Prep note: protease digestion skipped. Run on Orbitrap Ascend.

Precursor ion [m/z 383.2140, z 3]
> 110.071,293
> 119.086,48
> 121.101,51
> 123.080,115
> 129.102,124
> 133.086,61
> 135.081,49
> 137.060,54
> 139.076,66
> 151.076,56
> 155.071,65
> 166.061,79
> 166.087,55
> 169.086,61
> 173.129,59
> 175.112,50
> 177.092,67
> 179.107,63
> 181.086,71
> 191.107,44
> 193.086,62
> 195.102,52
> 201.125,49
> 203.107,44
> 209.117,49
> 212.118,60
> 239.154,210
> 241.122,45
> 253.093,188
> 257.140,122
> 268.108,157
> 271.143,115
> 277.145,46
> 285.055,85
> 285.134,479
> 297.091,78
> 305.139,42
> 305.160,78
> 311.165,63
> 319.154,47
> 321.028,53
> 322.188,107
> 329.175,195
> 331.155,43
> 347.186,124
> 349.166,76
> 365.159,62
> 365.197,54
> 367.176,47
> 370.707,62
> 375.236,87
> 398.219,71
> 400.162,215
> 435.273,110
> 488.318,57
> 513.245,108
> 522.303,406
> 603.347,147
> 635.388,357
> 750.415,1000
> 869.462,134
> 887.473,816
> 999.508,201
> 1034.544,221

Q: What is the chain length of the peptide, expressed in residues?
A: Peptide length = 9 residues.

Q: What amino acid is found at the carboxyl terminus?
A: Phenylalanine, written F.

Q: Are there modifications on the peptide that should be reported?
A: No, none.

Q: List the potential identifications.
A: IFHDISLRF
Match probability: 99%
Not ruled out: none

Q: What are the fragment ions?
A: 750.415 = y6; 887.473 = y7; 285.134 = internal-FH; 522.303 = y4; 635.388 = y5; 110.071 = Imm-H; 1034.544 = y8; 400.162 = internal-FHD; 253.093 = internal-HD; 869.462 = y7-H2O; 257.140 = internal-FH-CO; 435.273 = y3; 513.245 = b4; 322.188 = y2; 305.160 = y2-NH3; 398.219 = b3; 173.129 = internal-IS-CO; 166.087 = y1; 201.125 = internal-IS

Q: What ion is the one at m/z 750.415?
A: The ion y6 accounts for m/z 750.415: the last 6 residues (DISLRF), charge 1+.

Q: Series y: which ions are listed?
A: y1, y2, y3, y4, y5, y6, y7 and y8.

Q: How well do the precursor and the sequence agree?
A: The calculated m/z equals 383.2135; accordingly, the error equals +1.4 ppm.